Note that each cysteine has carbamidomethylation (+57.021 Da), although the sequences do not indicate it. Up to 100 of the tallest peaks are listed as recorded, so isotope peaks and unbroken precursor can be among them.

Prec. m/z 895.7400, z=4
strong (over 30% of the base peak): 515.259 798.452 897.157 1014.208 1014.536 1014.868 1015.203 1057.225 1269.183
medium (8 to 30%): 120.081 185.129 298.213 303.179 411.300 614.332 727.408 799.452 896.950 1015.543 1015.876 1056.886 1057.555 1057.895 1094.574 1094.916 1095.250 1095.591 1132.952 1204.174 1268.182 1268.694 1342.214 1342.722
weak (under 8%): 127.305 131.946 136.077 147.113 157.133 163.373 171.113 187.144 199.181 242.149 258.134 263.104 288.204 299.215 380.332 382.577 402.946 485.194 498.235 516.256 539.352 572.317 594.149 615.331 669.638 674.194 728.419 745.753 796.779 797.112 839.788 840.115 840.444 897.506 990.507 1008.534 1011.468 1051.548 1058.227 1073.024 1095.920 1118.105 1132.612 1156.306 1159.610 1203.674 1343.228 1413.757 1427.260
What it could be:
  LALLQPALDRPAAASRPETYVATEFVALVPDGAR selected as M+1, very likely, 90%
PTMs: none
Calculated mass: 3577.9257 Da
Intensity explained: 68%
Backbone bonds with an ion: 12 of 33
Organism: Homo sapiens
Measured neutral mass: 3578.931 Da (M+1 peak)
Stretches of unproven order: L1-A2, P6-T23, P30-D31, G32-R34
Explained peaks: 1014.54 is y29+++ iso1, 1014.87 is y29+++ iso2, 515.26 is y5, 1015.20 is y29+++ iso3, 1014.21 is y29+++, 798.45 is y8, 1057.23 is y30+++ iso1, 1268.69 is b24++ iso1, 727.41 is y7, 614.33 is y6, 298.21 is b3, 303.18 is y3, 1057.56 is y30+++ iso2, 1057.90 is y30+++ iso3, 1095.25 is y31+++ iso2, 799.45 is y8 iso1, 1094.92 is y31+++ iso1, 1056.89 is y30+++, 185.13 is b2, 1268.18 is b24++, 120.08 is imm(F), 1094.57 is y31+++, 1095.59 is y31+++ iso3, 1204.17 is b23++ iso1, 411.30 is b4, 1203.67 is b23++, 897.51 is y9, 498.24 is y5-NH3, 615.33 is y6 iso1, 539.35 is b5, 299.22 is b3 iso1, 258.13 is y5++, 242.15 is internal LQ, 171.11 is internal VA, 157.13 is a2, 136.08 is imm(Y)

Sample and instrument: In terms of species, the sample is from Homo sapiens. Digestion was done with trypsin. Fragmentation type: HCD.